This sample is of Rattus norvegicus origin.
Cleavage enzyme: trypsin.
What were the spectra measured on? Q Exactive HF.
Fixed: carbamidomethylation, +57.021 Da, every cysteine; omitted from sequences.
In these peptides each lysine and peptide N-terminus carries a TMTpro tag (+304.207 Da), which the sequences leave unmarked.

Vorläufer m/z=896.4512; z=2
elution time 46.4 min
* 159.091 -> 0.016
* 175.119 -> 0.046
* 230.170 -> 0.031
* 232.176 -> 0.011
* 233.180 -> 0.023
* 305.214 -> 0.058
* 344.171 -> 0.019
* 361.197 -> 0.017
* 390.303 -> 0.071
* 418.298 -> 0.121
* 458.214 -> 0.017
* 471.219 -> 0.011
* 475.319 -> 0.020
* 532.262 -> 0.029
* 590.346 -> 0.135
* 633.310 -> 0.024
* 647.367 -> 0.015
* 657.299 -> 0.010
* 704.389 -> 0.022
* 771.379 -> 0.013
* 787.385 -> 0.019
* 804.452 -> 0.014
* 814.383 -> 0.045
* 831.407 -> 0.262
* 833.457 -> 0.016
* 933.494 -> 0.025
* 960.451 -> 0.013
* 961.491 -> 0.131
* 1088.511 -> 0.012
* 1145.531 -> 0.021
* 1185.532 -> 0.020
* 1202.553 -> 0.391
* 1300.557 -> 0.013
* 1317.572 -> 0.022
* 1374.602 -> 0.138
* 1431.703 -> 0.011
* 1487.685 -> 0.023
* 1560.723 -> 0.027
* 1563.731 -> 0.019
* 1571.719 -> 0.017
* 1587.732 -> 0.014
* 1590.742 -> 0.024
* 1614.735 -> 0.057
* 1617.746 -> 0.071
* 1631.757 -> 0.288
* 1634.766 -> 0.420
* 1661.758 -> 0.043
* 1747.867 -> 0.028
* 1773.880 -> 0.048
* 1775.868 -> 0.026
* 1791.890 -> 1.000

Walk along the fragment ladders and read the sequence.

Precursor at m/z 896.4512 and 2+, hence neutral mass 1790.888 Da.

y ladder from the C-terminus, baseline water + proton = 19.018:
y1 175.119: +156.101 = R
y2 361.197: +186.078 = W
y4 532.262: +171.065 = a gap, perhaps G + N
y5 633.310: +101.048 = T
y7 831.407: +198.097 = a gap, perhaps P + T
y8 960.451: +129.044 = E
y9 1088.511: +128.060 = Q
y10 1145.531: +57.020 = G
y11 1202.553: +57.022 = G
y12 1317.572: +115.019 = D
y13 1374.602: +57.030 = G
What is left from the last y ion to MH+: 417.29 = L/I with the terminal +304.21

b ladder, read from the N-terminal end, beginning with a proton (1.007):
b1 418.298: +417.291 = L/I with the terminal +304.21
b2 475.319: +57.021 = G
b3 590.346: +115.027 = D
b4 647.367: +57.021 = G
b5 704.389: +57.022 = G
b7 961.491: +257.102 = a gap, perhaps A + W, or C(+57.02) + P, or E + Q
b(n) 1431.703: +470.212 = unidentified residues
From the last b ion up to MH+ less water: 342.18 = a gap, perhaps R + W

Sequence with mass gaps: LGDGGQE[198.097]T[171.065]WR. L stands for leucine or isoleucine, which have the same mass.

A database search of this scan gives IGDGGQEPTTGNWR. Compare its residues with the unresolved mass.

The gap of 198.097 is PT, calculated 198.100.
The gap of 171.065 is GN, calculated 171.064.
Whole peptide: calculated 1790.887 Da, measured 1790.888.

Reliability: almost certain
Marked peaks: 175.119 y1 | 361.197 y2 | 532.262 y4 | 633.310 y5 | 831.407 y7 | 960.451 y8 | 1088.511 y9 | 1145.531 y10 | 1202.553 y11 | 1317.572 y12 | 1374.602 y13 | 418.298 b1 | 475.319 b2 | 590.346 b3 | 647.367 b4 | 704.389 b5 | 961.491 b7 | 1431.703 b12 | 344.171 y2-NH3 | 458.214 y3-NH3 | 814.383 y7-NH3 | 1185.532 y11-NH3 | 1300.557 y12-NH3 | 390.303 a1 | 933.494 a7 | 1791.890 precursor | 471.219 internal PTTGN | 657.299 internal PTTGNW | 159.091 W immonium | 305.214 intact tag